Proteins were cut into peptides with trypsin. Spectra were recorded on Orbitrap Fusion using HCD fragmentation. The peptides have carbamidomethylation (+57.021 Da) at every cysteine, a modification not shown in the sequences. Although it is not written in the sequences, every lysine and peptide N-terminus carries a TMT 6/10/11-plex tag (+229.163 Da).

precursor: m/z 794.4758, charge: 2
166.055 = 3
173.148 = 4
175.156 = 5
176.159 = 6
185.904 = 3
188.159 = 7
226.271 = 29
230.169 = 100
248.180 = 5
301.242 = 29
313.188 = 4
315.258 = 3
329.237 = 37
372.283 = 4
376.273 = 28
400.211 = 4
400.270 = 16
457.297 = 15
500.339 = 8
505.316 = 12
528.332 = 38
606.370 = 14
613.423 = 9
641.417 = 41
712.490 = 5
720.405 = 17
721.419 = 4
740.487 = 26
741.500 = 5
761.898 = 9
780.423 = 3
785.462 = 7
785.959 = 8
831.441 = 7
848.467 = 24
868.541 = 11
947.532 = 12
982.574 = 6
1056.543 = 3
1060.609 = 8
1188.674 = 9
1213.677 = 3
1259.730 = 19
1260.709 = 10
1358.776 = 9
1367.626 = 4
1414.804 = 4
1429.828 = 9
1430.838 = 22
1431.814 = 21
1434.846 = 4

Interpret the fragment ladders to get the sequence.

The neutral mass is 1586.937 Da for the 2+ precursor at m/z 794.4758.

Take water plus a proton (19.018) as the start and read the y series from the C-terminus:
y1 376.273: +357.255 = K(+229.16)
y2 505.316: +129.043 = E
y3 606.370: +101.054 = T
y4 720.405: +114.035 = N
y5 848.467: +128.062 = Q
y6 947.532: +99.065 = V
y7 1060.609: +113.077 = L/I
y? 1188.674: +128.065 = maybe Q, or A + G; order not shown
y? 1259.730: +71.056 = A
Subtract the last y ion from the whole peptide (MH+): 328.21 = V with the terminal +229.16

Stepping through the b ions from the N-terminus, beginning from a proton (1.007):
b1 329.237: +328.230 = V with the terminal +229.16
b2 400.270: +71.033 = A
b3 457.297: +57.027 = G
b4 528.332: +71.035 = A
b5 641.417: +113.085 = L/I
b6 740.487: +99.070 = V
b7 868.541: +128.054 = Q
b8 982.574: +114.033 = N
The last b ion falls 587.36 short of MH+ minus water, which corresponds to unidentified residues

Match = VAGALVQNTEK, mass (calc.) = 1586.940 Da. These steps cannot tell L from I.

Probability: 99%
Assignments:
* 230.169 = intact tag
* 301.242 = a1
* 313.188 = AGAL internal
* 329.237 = b1
* 372.283 = a2
* 376.273 = y1
* 400.270 = b2
* 457.297 = b3
* 500.339 = a4
* 505.316 = y2
* 528.332 = b4
* 606.370 = y3
* 613.423 = a5
* 641.417 = b5
* 712.490 = a6
* 720.405 = y4
* 740.487 = b6
* 785.462 = prec-H2O++
* 785.959 = prec-NH3++
* 831.441 = y5-NH3
* 848.467 = y5
* 868.541 = b7
* 947.532 = y6
* 982.574 = b8
* 1060.609 = y7
* 1188.674 = y9
* 1259.730 = y10